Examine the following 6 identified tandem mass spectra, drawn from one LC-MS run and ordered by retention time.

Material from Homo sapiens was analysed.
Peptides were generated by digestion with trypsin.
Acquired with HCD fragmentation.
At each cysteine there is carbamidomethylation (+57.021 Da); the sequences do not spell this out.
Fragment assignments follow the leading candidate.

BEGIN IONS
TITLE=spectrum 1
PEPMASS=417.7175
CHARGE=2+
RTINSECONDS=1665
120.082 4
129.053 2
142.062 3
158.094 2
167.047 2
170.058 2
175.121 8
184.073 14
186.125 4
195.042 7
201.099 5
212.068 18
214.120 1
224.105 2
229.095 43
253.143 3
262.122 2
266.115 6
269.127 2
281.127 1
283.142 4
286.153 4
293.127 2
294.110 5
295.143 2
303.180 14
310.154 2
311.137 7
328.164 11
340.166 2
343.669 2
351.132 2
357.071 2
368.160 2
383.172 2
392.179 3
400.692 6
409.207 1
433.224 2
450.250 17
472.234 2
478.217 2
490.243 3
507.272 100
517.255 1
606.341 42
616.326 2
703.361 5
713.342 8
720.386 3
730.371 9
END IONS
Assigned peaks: 507.27 is y5; 229.10 is b2; 606.34 is y6; 212.07 is b2-NH3; 450.25 is y4; 303.18 is y3; 328.16 is b3; 175.12 is y1; 311.14 is b3-NH3; 703.36 is y7-NH3; 201.10 is a2; 286.15 is y3-NH3; 120.08 is imm. F; 186.13 is internal-NV-CO; 490.24 is y5-NH3; 720.39 is y7; 158.09 is y1-NH3; 433.22 is y4-NH3; 310.15 is b3-H2O; 368.16 is b4-NH3; 262.12 is internal-GFG; 214.12 is internal-NV; 409.21 is p-NH3²⁺
Assignment: NNVGFGAR
Confidence in the match: confident
Could also be: none found
Bond coverage: 6 of 7

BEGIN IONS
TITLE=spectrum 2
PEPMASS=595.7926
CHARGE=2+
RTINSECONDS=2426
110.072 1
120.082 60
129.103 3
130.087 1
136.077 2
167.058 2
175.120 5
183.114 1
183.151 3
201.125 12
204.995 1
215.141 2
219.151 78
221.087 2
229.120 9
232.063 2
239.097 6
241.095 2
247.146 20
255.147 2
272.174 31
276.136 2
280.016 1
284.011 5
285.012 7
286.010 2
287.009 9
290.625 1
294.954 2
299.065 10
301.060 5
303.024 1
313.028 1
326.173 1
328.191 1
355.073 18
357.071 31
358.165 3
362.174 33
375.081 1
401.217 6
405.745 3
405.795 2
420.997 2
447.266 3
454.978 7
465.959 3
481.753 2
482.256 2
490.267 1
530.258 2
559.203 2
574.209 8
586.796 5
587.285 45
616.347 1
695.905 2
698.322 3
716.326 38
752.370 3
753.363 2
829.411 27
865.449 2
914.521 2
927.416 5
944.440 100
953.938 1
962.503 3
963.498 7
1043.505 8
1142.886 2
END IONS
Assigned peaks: 944.44 is y8; 219.15 is a2; 120.08 is imm. F; 587.29 is y5; 716.33 is y6; 362.17 is b3; 272.17 is y2; 829.41 is y7; 247.15 is b2; 201.13 is internal-DL-CO; 229.12 is internal-DL; 1043.51 is y9; 401.22 is y3; 927.42 is y8-NH3; 175.12 is y1; 698.32 is y6-H2O; 358.17 is internal-DLE; 255.15 is y2-NH3; 530.26 is y4; 328.19 is internal-VDL
Assignment: FVDLEGEEPR
Confidence in the match: confident
Could also be: none found
Bond coverage: 9 of 9

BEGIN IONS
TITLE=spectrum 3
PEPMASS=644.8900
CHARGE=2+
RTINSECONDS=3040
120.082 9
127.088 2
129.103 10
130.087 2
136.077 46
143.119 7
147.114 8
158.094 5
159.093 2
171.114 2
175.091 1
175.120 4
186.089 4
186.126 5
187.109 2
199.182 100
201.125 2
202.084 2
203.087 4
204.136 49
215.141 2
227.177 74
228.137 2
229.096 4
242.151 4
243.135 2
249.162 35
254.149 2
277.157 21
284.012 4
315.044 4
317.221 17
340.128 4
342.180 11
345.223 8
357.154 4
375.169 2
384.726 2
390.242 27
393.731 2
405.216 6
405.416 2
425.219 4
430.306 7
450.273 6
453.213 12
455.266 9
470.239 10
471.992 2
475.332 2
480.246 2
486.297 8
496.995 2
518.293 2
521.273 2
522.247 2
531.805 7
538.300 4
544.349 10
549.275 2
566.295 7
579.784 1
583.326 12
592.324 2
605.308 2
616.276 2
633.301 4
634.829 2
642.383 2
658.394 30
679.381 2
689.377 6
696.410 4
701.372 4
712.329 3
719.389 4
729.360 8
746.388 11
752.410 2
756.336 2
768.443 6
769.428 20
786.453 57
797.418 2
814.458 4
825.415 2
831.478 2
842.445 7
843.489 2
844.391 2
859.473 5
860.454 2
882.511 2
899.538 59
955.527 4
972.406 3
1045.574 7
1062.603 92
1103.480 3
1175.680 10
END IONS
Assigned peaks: 199.18 is a2; 1062.60 is y9; 227.18 is b2; 899.54 is y8; 786.45 is y7; 204.14 is y2; 136.08 is imm. Y; 249.16 is internal-LY-CO; 658.39 is y6; 390.24 is b3; 277.16 is internal-LY; 769.43 is y7-NH3; 317.22 is y3; 342.18 is internal-NNL; 1175.68 is y10; 129.10 is y1-H2O; 470.24 is internal-LQNN; 544.35 is y5; 455.27 is internal-NNLI; 147.11 is y1; 842.45 is b7-NH3; 430.31 is y4; 143.12 is internal-IG-CO; 1045.57 is y9-NH3; 531.81 is y9²⁺; 450.27 is y8²⁺; 405.22 is internal-YLQ; 186.13 is y2-H2O; 859.47 is b7; 955.53 is b8-NH3; 242.15 is internal-LQ; 357.15 is internal-QNN; 229.10 is internal-NN; 228.14 is internal-NL; 130.09 is y1-NH3; 882.51 is y8-NH3; 187.11 is y2-NH3; 393.73 is y7²⁺; 831.48 is a7; 171.11 is internal-IG
Assignment: ILYLQNNLIGK
Confidence in the match: confident
Could also be: none found
Bond coverage: 10 of 10

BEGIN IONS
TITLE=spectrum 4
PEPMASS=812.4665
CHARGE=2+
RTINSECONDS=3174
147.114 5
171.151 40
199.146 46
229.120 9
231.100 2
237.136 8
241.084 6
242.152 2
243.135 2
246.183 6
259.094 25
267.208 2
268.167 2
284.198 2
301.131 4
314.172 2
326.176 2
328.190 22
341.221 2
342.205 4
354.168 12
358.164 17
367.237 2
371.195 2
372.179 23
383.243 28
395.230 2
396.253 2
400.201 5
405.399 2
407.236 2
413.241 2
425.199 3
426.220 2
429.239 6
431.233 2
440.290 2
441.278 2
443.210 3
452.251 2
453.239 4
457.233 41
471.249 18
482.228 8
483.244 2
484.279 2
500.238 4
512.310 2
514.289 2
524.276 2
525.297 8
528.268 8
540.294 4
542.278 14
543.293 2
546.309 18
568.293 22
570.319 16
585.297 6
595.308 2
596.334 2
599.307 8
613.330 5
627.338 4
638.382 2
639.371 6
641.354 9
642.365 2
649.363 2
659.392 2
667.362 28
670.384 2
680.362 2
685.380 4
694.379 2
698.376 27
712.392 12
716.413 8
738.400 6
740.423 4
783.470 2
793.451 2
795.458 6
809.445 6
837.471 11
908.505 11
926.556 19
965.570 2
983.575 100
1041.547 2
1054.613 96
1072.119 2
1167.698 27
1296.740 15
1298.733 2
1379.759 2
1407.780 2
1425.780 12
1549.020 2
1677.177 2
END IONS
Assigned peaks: 983.58 is y9; 1054.61 is y10; 199.15 is b2; 457.23 is b4; 171.15 is a2; 383.24 is y3; 667.36 is internal-PGLYHV; 698.38 is b7; 1167.70 is y11; 259.09 is internal-EE; 372.18 is internal-EEL; 568.29 is internal-PGLYH; 328.19 is b3; 926.56 is y8; 471.25 is internal-VEEL; 546.31 is y4; 358.16 is internal-VEE; 570.32 is b5; 1296.74 is y12; 1425.78 is y13; 354.17 is internal-EEL-H2O; 229.12 is internal-VE; 641.35 is b6; 716.41 is y6; 237.14 is internal-HV; 241.08 is internal-EE-H2O; 246.18 is y2; 429.24 is a4; 147.11 is y1; 400.20 is internal-YHV; 301.13 is internal-YH; 231.10 is internal-EE-CO; 431.23 is internal-PGLY; 407.24 is y7²⁺; 659.39 is y5; 314.17 is internal-ELA; 268.17 is internal-GLP; 1407.78 is y13-H2O; 670.38 is a7; 243.14 is internal-EL; 680.36 is b7-H2O; 642.37 is y5-NH3; 371.20 is internal-ELAG; 793.45 is b8-H2O; 242.15 is internal-LAG
Assignment: VVEELAGLPGLYHVK
Confidence in the match: confident
Could also be: none found
Bond coverage: 13 of 14

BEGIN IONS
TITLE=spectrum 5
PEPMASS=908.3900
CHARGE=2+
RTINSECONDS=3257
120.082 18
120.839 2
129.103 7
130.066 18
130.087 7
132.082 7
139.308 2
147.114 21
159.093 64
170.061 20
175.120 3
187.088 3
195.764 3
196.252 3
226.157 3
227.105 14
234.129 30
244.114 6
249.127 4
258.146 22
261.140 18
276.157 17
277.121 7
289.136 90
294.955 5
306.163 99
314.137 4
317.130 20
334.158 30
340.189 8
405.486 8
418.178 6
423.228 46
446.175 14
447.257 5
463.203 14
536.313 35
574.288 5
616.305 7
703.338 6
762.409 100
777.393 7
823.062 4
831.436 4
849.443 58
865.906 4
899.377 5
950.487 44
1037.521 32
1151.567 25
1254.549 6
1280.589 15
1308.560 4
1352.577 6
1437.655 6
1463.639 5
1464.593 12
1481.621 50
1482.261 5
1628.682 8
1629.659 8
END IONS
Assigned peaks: 762.41 is y6; 159.09 is imm. W; 849.44 is y7; 423.23 is y3; 950.49 is y8; 536.31 is y4; 1037.52 is y9; 1151.57 is y10; 258.15 is y2-H2O; 147.11 is y1; 120.08 is imm. F; 276.16 is y2; 227.11 is internal-PE; 340.19 is internal-PEL; 277.12 is internal-FE; 129.10 is y1-H2O; 616.31 is internal-PELFE; 130.09 is y1-NH3; 249.13 is internal-FE-CO; 831.44 is y7-H2O; 314.14 is internal-SPE
Assignment: [Acetyl]-WFECNSTSPELFEK
Confidence in the match: probable
Could also be: none found
Bond coverage: 9 of 13

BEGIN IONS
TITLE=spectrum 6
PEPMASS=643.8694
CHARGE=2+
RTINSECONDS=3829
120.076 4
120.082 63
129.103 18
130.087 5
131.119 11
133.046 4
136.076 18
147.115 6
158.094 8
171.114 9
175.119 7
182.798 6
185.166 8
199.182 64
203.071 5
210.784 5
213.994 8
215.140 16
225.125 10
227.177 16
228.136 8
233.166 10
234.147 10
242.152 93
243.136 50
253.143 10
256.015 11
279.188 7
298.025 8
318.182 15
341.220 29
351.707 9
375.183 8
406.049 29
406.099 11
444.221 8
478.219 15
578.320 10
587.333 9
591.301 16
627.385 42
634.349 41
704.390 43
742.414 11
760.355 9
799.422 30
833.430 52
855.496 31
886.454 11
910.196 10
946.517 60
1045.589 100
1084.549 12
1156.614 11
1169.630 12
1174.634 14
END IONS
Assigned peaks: 1045.59 is y9; 242.15 is b2; 199.18 is internal-LL-CO; 946.52 is y8; 833.43 is y7; 243.14 is internal-LE; 704.39 is y6; 341.22 is b3; 129.10 is y1-H2O; 215.14 is internal-LE-CO; 591.30 is y5; 227.18 is internal-LL; 478.22 is y4; 1156.61 is y10-NH3; 234.15 is y2; 225.13 is b2-NH3; 578.32 is y10-H2O²⁺; 587.33 is y10²⁺; 228.14 is internal-QV; 147.12 is y1; 130.09 is y1-NH3
Assignment: IQVLELLDESK
Confidence in the match: confident
Could also be: none found
Bond coverage: 9 of 10